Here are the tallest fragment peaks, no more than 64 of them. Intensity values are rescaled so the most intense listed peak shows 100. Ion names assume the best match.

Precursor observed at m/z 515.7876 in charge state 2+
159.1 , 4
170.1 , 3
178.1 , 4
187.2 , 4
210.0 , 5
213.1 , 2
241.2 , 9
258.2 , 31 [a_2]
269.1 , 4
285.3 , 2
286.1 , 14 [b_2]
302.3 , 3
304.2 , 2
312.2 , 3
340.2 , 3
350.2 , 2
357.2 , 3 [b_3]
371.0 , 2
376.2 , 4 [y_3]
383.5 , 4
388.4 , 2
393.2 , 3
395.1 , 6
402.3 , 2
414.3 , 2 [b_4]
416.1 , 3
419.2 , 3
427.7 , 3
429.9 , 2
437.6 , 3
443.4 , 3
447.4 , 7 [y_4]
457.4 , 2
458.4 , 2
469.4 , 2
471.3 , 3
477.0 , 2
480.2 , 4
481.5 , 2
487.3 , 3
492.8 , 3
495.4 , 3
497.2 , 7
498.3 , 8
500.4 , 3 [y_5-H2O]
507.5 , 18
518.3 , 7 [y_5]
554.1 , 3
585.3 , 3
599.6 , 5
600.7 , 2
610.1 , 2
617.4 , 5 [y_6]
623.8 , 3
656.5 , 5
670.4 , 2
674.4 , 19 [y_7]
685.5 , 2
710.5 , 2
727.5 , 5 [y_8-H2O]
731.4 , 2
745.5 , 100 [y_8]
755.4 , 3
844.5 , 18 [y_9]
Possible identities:
1) WVAGVAATQK - firm
Modified residues: none; Molecular formula: C47H75N13O13; Mass error: -0.1 ppm; Bond coverage: 7 of 9; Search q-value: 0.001; Precursor neutral mass: 1029.561 Da

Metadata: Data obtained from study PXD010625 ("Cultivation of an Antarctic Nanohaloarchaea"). The sample: run type: fraction series; organism: Candidatus Nanohaloarchaeum antarcticus with Halorubrum lacusprofundi (enrichment co-culture); material: cells (whole cell protein extract); extract: SDS-PAGE gel slice, in-gel trypsin digest; fraction: gel slice above 315 kDa. Peptides were generated by digestion with trypsin. The instrument was Orbitrap Fusion Lumos. Expect fragment mass errors of up to 0.5 m/z.